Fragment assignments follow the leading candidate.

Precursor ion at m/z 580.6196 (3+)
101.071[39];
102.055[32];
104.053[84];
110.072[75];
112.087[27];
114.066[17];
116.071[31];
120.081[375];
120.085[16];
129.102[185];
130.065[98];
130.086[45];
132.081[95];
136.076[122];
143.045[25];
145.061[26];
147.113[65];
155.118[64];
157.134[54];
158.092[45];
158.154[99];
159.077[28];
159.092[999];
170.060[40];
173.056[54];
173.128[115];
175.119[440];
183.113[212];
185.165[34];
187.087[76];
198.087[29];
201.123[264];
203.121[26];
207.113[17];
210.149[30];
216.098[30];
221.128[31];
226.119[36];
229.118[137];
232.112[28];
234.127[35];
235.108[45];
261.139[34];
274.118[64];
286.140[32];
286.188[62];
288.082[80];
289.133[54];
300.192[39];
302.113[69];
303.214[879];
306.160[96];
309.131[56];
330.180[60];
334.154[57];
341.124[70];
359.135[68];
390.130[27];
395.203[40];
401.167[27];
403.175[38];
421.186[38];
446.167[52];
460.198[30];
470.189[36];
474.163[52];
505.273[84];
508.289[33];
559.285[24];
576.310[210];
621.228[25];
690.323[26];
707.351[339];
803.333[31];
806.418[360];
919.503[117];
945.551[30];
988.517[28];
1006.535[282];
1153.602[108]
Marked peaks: 175.119: y1 | 303.214: y2 | 505.273: y4 | 576.310: y5 | 707.351: y6 | 806.418: y7 | 919.503: y8 | 1006.535: y9 | 1153.602: y10 | 229.118: b2 | 286.140: b3 | 401.167: b4 | 158.092: y1-NH3 | 286.188: y2-NH3 | 559.285: y5-NH3 | 690.323: y6-NH3 | 395.203: y7-NH3²⁺ | 988.517: y9-H2O | 803.333: b7-H2O | 201.123: a2 | 145.061: internal-N(+0.98)G-CO | 159.077: internal-AS | 173.056: internal-N(+0.98)G | 207.113: internal-FS-CO | 235.108: internal-FS | 274.118: internal-DW-CO | 288.082: internal-N(+0.98)GD | 300.192: internal-SIV | 302.113: internal-DW | 306.160: internal-WF-CO | 334.154: internal-WF | 359.135: internal-GDW | 403.175: internal-WFS-H2O | 421.186: internal-WFS | 474.163: internal-N(+0.98)GDW | 104.053: immonium M | 112.087: immonium R-NH3 | 120.081: immonium F | 159.092: immonium W
Assignment: LN(+0.98)GDWFSIVMASDKR
P(correct): 98%
Other candidates: n/a
Elemental formula: C77H118N20O24S
Intensity explained: 72%
Cleavages seen: 12 of 14
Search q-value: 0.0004
Measured neutral mass: 1738.837 Da
Residues the ladder does not order: L1-N2, S12-D13

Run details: Taxon: Rattus norvegicus. Sample conditions: method: nanoLC-MS/MS, data-dependent acquisition, label-free. The peptides result from digestion with trypsin.